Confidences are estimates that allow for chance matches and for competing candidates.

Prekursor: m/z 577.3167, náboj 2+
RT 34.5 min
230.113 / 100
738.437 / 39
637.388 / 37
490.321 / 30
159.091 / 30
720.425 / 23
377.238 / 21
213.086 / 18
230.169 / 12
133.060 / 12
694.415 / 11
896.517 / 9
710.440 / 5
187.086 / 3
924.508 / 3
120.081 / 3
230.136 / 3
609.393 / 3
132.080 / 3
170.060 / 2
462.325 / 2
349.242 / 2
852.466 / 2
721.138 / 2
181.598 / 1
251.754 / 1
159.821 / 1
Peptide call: (tmt)-FLFTWPN (prob. 0.99)
Elemental formula: C56[13C]4H81N10[15N]O12 | Monoisotopic mass: 1152.6171 Da | Backbone bonds with an ion: 6 of 6
Interpreted peaks: imm F at 120.081, y1 at 133.060, imm W at 159.091, y2-NH3 at 213.086, y2 at 230.113, tag ion at 230.169, a1 at 349.242, b1 at 377.238, a2 at 462.325, b2 at 490.321, a3 at 609.393, b3 at 637.388, a4 at 710.440, b4-H2O at 720.425, b4 at 738.437, a5 at 896.517, b5 at 924.508

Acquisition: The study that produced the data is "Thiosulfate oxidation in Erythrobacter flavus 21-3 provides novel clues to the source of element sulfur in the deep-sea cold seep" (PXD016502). The biological material was derived from Qipengyuania flava. Sample details: strain: 21-3; genome: CP032228; material: cells; genotype: wild type; medium: 2216E marine broth in artificial seawater. Enzyme: trypsin. Peptides were fragmented with HCD and the spectra were recorded on Q Exactive Plus.